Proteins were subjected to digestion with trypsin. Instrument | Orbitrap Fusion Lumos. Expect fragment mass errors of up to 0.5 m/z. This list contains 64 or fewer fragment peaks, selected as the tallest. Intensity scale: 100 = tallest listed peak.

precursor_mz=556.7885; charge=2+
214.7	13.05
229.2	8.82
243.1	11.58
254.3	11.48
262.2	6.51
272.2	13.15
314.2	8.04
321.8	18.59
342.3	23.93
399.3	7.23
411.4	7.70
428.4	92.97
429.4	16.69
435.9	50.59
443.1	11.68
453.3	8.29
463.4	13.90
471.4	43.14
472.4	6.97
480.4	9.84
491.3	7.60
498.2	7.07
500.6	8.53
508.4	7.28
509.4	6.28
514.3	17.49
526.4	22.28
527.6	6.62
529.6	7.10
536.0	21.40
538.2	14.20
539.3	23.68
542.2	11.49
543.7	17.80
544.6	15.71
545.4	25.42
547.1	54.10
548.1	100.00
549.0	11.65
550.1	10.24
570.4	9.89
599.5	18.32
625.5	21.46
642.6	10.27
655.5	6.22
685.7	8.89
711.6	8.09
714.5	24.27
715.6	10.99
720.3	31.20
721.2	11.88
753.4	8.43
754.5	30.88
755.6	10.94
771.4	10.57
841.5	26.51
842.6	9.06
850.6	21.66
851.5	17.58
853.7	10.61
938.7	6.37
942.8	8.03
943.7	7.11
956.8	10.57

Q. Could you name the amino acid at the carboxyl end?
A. The residue is arginine (R).

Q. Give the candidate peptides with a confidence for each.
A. (+42.01)-AEVEVDRPR
Probability: 99%
Other candidates: none in contention

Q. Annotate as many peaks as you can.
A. 243.1 -> b2, 254.3 -> y2-H2O, 272.2 -> y2 or y4²⁺, 314.2 -> a3, 321.8 -> y5²⁺, 342.3 -> b3, 411.4 -> y3-NH3, 428.4 -> y3, 429.4 -> y3 isotope, 435.9 -> y7²⁺, 453.3 -> b4-H2O, 471.4 -> b4, 472.4 -> b4 isotope, 491.3 -> y8-H2O²⁺, 500.6 -> y8²⁺, 526.4 -> y4-NH3, 548.1 -> precursor-H2O²⁺, 570.4 -> b5, 625.5 -> y5-NH3, 754.5 -> y6-NH3, 755.6 -> y6-NH3 isotope, 771.4 -> y6, 841.5 -> b7, 842.6 -> b7 isotope, 938.7 -> b8

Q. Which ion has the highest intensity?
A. It is precursor-H2O²⁺ at m/z 548.1: the whole peptide after loss of water.

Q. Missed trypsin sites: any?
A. Zero.

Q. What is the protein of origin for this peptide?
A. AAA+ ATPase domain-containing protein (SELMODRAFT_157152, D8RG14), residues 2 to 10.

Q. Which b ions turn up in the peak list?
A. b2, b3, b4, b5, b7 and b8.